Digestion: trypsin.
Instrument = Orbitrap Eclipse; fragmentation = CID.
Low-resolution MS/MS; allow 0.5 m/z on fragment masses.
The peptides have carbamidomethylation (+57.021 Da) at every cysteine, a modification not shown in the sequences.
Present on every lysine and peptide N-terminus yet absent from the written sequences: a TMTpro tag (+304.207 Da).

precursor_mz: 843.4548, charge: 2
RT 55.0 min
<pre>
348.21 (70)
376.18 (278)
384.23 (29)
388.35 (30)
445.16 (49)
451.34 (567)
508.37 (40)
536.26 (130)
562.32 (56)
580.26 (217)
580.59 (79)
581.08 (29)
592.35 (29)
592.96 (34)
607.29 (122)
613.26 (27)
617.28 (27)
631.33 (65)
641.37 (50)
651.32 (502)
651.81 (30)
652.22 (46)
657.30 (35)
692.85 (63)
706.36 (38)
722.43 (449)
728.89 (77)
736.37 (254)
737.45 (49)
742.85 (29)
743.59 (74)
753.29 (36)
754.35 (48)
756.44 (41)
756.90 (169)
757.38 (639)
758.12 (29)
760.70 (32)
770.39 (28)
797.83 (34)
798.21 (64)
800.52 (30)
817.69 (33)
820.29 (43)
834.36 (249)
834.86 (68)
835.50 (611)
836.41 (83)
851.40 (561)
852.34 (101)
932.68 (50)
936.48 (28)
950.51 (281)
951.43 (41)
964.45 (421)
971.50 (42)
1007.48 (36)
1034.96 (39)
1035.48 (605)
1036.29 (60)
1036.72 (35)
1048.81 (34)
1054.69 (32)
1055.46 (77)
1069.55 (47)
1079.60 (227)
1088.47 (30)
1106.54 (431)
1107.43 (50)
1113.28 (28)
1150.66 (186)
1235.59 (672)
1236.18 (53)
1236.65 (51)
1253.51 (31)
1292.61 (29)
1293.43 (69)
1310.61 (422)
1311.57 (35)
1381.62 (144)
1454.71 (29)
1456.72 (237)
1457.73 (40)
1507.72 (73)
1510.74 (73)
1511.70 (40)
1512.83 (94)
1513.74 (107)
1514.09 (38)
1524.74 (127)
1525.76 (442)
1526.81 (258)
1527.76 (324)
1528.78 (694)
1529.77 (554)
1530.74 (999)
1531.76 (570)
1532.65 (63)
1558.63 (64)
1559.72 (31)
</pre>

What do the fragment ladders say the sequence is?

Precursor m/z 843.4548 at 2+ works out to 1684.895 Da neutral mass.

From the C-terminus, the y series, with water plus one proton (19.018) as its origin:
y1 451.34: +432.32 = K(+304.21)
y2 580.26: +128.92 = E
y3 651.32: +71.06 = A
y4 722.43: +71.11 = A
y5 835.50: +113.07 = L/I
y6 950.51: +115.01 = D
y7 1079.60: +129.09 = E
y8 1150.66: +71.06 = A
y9 1310.61: +159.95 = C(+57.02)
Taking the last y ion from MH+ leaves 375.29 = A with the terminal +304.21

The b ladder begins at 1.007 (a proton) and is read from the N-terminus:
b1 376.18: +375.17 = A with the terminal +304.21
b2 536.26: +160.08 = C(+57.02)
b3 607.29: +71.03 = A
b4 736.37: +129.08 = E
b5 851.40: +115.03 = D
b6 964.45: +113.05 = L/I
b7 1035.48: +71.03 = A
b8 1106.54: +71.06 = A
b9 1235.59: +129.05 = E
Whole peptide (MH+, less water) minus the last b ion: 432.30 = K(+304.21)

The spectrum is assigned to ACAEDLAAEK, calculated mass 1684.895 Da. The mass differences alone cannot distinguish L from I.

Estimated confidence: 0.99
Labelled peaks: 348.21 a1; 376.18 b1; 451.34 y1; 508.37 a2; 536.26 b2; 562.32 y2-H2O; 580.26 y2; 607.29 b3; 651.32 y3; 722.43 y4; 736.37 b4; 737.45 b4 13C; 834.36 parent-H2O++; 835.50 y5; 836.41 y5 13C; 851.40 b5; 852.34 b5 13C; 936.48 a6; 950.51 y6; 951.43 y6 13C; 964.45 b6; 1007.48 a7; 1035.48 b7; 1036.29 b7 13C; 1079.60 y7; 1088.47 b8-H2O; 1106.54 b8; 1107.43 b8 13C; 1150.66 y8; 1235.59 b9; 1292.61 y9-H2O; 1310.61 y9; 1311.57 y9 13C